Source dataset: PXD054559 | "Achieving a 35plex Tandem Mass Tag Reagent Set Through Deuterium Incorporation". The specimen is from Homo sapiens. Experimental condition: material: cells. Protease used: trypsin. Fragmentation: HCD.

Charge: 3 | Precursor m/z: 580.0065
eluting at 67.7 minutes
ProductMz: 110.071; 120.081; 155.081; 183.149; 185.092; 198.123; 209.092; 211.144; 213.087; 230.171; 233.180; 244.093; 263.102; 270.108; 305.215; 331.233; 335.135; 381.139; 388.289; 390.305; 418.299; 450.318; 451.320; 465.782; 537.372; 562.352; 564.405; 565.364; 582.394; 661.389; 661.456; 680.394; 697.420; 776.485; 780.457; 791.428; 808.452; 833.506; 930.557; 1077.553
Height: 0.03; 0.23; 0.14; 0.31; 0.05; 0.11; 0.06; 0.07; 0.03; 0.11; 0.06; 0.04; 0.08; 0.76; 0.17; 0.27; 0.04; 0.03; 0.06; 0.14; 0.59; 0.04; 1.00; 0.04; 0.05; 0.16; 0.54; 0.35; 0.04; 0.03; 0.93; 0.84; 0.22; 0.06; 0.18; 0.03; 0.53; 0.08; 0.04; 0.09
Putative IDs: {"(tmtpro)-LFDQPGDPLK(tmtpro)": "99%"}
Modifications: a TMTpro tag on the N-terminus and a TMTpro tag on K10 | Molecular formula: C68[13C]14H130N14[15N]4O22 | Matched intensity: 89% | Bond coverage: 9 of 9 | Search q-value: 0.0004 | Taxon: Homo sapiens | Neutral mass: 1736.998 Da
Peak annotations: immonium F (120.081), internal-PG (155.081), internal-PL-CO (183.149), internal-DP-CO (185.092), internal-PL (211.144), internal-DP (213.087), internal-DQ (244.093), internal-FD (263.102), internal-PGD (270.108), whole tag (305.215), y3++ (331.233), a1+ (390.305), b1+ (418.299), y1+ (451.320), y6++ (465.782), a2+ (537.372), y2+ (564.405), b2+ (565.364), y3+ (661.456), b3+ (680.394), y4+ (776.485), a4+ (780.457), b4-NH3+ (791.428), b4+ (808.452), y5+ (833.506), y6+ (930.557), b7+ (1077.553)